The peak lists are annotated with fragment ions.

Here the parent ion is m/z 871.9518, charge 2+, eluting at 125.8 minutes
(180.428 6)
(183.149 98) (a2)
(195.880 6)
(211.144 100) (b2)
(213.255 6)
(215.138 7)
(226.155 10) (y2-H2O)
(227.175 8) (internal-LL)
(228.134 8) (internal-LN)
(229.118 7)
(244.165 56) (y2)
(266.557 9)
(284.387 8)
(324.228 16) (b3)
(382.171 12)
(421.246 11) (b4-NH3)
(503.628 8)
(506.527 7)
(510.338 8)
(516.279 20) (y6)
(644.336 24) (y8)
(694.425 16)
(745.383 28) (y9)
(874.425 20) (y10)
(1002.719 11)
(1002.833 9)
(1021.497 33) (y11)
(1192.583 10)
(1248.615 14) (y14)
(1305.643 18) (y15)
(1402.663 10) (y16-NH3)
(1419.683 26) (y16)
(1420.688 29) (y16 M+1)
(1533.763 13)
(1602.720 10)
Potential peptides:
  PLLNGGGLFETGAGGSAPK: 90%
Mods: none
Molecular formula: C77H123N21O25
Precursor mass error: -6.2 ppm
Share of listed intensity explained: 77%
Cleavages seen: 10 of 18
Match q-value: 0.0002
Neutral mass: 1741.889 Da

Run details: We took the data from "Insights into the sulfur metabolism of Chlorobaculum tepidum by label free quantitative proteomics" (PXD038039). Sample origin: Chlorobaculum tepidum TLS. Sample conditions: material: whole cell lysate; time: 40 hours post incubation. The peptides result from digestion with trypsin. Fragmented using HCD.